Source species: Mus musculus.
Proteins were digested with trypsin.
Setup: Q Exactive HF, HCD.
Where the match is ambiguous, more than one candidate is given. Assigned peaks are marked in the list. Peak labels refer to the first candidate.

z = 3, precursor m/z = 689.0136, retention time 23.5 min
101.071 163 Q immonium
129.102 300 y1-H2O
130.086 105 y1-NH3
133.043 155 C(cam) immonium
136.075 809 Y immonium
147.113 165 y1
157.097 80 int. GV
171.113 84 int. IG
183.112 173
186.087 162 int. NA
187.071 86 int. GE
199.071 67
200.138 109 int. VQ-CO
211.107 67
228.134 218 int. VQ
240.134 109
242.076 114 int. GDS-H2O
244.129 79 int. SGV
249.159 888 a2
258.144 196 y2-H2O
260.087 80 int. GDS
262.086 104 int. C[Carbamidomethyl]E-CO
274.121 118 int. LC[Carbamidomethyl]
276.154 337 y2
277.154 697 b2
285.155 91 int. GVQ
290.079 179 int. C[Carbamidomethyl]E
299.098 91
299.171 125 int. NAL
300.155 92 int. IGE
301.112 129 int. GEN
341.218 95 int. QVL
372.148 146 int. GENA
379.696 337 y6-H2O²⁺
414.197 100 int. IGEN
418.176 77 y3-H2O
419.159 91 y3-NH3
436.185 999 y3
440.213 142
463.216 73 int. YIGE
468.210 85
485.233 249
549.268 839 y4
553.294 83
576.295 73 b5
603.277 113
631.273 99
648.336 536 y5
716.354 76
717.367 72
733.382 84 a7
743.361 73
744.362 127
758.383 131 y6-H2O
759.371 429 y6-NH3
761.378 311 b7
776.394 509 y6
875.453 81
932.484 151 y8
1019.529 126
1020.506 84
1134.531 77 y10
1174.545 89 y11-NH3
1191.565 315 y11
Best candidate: LYIGENALGDSGVQVLC[Carbamidomethyl]EK
Est. probability: 0.99
Modified residues: carbamidomethylation on C17 | Elemental formula: C89H145N23O31S | Backbone bonds with an ion: 12 of 18 | Organism: Mus musculus | Measured neutral mass: 2064.019 Da | Order not shown by the fragments: L1-Y2, I3-E5, N6-A7, D10-S11, G12-V13